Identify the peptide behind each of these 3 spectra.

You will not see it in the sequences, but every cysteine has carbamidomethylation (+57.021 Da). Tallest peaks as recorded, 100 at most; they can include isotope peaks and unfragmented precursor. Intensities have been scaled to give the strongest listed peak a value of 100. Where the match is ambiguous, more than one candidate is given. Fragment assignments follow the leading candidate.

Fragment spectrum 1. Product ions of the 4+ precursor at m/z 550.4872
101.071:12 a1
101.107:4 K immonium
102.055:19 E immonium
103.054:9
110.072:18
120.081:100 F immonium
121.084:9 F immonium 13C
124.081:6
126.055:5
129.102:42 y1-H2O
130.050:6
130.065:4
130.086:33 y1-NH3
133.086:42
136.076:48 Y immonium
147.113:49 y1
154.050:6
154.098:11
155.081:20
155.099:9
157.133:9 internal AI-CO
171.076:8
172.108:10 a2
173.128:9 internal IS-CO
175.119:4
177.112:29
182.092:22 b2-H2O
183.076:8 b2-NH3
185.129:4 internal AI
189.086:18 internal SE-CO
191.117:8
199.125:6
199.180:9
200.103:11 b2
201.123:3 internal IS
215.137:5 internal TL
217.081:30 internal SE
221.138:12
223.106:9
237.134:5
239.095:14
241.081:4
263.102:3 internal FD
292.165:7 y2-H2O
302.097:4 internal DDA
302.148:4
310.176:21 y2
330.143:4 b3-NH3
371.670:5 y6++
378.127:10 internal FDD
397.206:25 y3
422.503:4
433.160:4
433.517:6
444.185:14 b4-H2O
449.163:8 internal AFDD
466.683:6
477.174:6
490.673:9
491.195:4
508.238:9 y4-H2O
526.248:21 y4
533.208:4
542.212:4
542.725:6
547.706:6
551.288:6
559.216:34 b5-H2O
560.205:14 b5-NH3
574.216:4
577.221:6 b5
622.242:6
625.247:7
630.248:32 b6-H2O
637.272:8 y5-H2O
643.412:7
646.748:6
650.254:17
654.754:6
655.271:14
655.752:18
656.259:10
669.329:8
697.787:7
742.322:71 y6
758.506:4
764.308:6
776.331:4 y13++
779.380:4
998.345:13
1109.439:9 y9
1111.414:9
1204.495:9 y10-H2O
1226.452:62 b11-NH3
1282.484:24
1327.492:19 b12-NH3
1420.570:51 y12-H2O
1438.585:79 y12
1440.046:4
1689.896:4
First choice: QAFDDAISELDTLSEESYK and a calcium ion in place of two protons (+37.947 Da), position not fixed by the fragments - 90%

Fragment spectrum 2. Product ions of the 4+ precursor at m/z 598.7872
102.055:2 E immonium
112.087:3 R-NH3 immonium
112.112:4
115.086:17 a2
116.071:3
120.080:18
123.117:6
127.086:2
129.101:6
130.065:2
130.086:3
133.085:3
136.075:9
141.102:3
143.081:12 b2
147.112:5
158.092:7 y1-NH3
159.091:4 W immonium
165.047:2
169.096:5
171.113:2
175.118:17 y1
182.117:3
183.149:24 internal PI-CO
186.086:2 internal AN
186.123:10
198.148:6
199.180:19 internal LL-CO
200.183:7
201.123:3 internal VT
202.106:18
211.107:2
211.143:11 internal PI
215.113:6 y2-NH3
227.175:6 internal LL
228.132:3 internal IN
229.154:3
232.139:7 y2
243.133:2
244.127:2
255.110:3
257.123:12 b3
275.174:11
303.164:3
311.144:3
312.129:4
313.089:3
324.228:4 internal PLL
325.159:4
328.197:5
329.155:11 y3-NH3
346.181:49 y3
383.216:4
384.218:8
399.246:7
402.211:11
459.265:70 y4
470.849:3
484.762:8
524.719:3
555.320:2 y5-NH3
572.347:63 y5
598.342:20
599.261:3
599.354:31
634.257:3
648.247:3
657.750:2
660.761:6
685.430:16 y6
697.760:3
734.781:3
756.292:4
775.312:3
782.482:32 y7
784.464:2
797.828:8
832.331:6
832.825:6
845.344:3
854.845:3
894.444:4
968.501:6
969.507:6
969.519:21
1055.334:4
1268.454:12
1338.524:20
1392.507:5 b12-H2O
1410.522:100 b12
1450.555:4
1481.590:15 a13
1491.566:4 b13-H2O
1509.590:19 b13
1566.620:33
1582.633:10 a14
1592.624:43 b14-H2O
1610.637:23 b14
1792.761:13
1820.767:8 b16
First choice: AANVPIEWESCDVTPLLINGR + a calcium ion in place of two protons (+37.947 Da) (site open) - 90%

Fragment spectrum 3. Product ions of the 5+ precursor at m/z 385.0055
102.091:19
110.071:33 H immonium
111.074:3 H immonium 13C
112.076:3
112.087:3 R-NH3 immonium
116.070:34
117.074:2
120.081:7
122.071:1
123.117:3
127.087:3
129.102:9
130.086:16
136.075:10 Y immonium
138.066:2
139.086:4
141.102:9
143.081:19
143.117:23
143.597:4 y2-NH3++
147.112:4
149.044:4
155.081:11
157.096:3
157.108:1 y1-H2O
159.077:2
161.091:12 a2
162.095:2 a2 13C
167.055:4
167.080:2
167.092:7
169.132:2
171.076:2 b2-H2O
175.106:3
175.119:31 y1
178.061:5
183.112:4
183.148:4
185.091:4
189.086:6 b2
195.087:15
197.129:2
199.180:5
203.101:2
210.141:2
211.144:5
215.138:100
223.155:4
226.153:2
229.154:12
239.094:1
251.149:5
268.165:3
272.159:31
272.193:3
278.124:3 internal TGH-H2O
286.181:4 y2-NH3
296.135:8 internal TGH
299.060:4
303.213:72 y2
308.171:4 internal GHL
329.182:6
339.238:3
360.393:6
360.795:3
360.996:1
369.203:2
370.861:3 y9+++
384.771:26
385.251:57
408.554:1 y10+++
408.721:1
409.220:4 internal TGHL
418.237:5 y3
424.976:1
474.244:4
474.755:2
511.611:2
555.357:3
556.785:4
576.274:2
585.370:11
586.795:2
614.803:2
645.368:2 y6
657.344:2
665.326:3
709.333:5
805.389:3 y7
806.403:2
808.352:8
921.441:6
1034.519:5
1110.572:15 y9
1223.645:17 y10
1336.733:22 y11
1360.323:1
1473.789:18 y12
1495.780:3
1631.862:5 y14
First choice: STTTGHLIYK[Methyl]CGGIDKR - 85%; alternatively none of these - 15%
Bonds covered: 11 of 16

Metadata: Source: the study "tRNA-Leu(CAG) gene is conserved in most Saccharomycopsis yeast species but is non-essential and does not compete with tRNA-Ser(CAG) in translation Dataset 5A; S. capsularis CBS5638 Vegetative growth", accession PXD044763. Sample organism: Saccharomycopsis capsularis. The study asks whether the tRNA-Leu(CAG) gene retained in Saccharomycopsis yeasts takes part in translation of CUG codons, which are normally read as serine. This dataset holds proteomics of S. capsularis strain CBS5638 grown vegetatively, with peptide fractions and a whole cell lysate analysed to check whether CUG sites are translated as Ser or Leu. Proteins were proteolysed with trypsin. Instrument for these spectra: Q Exactive. The software merged each recognised isotope cluster into one peak at charge 1.